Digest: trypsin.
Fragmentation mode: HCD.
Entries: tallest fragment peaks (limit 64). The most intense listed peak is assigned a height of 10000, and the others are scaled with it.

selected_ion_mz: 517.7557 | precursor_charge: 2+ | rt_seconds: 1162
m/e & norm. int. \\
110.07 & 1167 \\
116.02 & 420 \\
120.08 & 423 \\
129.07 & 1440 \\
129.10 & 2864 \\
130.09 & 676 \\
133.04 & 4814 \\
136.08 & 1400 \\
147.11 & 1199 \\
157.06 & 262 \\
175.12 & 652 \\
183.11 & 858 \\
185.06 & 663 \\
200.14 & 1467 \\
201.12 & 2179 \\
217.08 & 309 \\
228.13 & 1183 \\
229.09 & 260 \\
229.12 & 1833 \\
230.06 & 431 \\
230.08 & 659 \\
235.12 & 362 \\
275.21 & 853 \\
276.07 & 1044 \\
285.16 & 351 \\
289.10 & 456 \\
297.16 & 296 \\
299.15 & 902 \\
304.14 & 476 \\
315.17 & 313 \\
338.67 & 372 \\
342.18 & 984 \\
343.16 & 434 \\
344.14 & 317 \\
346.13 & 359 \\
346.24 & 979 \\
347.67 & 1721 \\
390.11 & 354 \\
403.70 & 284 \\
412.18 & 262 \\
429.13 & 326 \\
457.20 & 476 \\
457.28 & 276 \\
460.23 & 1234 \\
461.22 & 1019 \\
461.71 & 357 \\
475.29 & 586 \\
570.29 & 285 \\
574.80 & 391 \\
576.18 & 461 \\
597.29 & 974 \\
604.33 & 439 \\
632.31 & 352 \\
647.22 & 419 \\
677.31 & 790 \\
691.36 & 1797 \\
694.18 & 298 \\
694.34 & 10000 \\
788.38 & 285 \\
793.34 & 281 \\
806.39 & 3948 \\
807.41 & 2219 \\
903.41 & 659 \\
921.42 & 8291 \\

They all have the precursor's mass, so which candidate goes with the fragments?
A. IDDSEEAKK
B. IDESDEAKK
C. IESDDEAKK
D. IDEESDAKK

Choice A, IDDSEEAKK.

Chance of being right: 0.99
Explained peaks: 129.10 = y1-H2O, 130.09 = y1-NH3, 147.11 = y1, 201.12 = a2, 229.12 = b2, 275.21 = y2, 344.14 = b3, 346.13 = int SEE, 346.24 = y3, 403.70 = y7^2, 457.28 = y4-H2O, 461.22 = y8^2, 475.29 = y4, 604.33 = y5, 691.36 = y6, 788.38 = y7-H2O, 806.39 = y7, 903.41 = y8-H2O, 921.42 = y8